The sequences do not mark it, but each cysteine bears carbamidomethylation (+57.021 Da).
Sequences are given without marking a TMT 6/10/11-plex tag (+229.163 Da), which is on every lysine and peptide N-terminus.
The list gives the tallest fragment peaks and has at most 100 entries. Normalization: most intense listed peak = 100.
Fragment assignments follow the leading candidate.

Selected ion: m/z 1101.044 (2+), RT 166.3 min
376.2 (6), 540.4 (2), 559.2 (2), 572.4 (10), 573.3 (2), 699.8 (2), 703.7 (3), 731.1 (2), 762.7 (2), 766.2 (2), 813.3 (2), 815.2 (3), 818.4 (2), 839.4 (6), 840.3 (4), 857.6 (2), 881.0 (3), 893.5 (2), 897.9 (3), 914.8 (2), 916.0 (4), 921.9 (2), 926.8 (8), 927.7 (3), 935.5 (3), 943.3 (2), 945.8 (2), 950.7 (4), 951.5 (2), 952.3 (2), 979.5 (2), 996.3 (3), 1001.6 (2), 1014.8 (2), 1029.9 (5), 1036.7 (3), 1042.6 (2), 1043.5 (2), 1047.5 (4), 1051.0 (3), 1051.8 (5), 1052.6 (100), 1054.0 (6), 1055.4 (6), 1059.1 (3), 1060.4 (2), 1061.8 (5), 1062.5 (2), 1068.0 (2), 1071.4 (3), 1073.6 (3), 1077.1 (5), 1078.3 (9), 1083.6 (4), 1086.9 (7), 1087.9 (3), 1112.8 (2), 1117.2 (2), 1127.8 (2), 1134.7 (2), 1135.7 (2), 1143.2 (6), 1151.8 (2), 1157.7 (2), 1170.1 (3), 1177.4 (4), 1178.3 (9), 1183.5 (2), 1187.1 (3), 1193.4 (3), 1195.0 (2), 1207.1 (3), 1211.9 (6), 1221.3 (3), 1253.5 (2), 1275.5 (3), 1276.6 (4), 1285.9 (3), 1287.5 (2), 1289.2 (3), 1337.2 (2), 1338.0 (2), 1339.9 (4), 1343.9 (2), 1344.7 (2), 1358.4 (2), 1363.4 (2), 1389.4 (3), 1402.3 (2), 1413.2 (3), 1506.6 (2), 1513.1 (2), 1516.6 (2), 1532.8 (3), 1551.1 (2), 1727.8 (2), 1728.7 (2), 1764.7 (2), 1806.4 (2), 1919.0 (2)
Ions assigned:
572.4  y3
926.8  y7
839.4  y6
376.2  y1
1177.4  b9-H3PO4
840.3  y6 M+1
1275.5  b9
927.7  y7 M+1
1516.6  b12
1727.8  b15-H3PO4
1728.7  b15-H3PO4 M+1
559.2  b3-H3PO4
1062.5  b8-H3PO4
818.4  b6-H3PO4
573.3  y3 M+1
Possible sequences: {"FS[Phospho]IGSDEDDSPGLPVK": "50%", "FSIGS[Phospho]DEDDSPGLPVK": "35%"}
The doubt is over which residue is modified.
Protein: Anion exchange protein 3 (Slc4a3, P16283)
Observed mass: 2200.073 Da

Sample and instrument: Source species: Mus musculus. The study asks how striatal RasGRP1 contributes to L-DOPA-induced dyskinesia in a 6-hydroxydopamine lesioned mouse model of Parkinson disease. Striatum from wild type and RasGRP1 knockout mice treated with L-DOPA was analysed by TMT-labelled phosphoproteomics, with both genotypes multiplexed in each plex. Sample conditions: material: striatum; treatment: L-DOPA; extract: phosphopeptide enrichment (Fe-NTA). Proteolysis was carried out with trypsin. Fragmentation: CID; instrument: Orbitrap Fusion. Expect fragment mass errors of up to 0.5 m/z.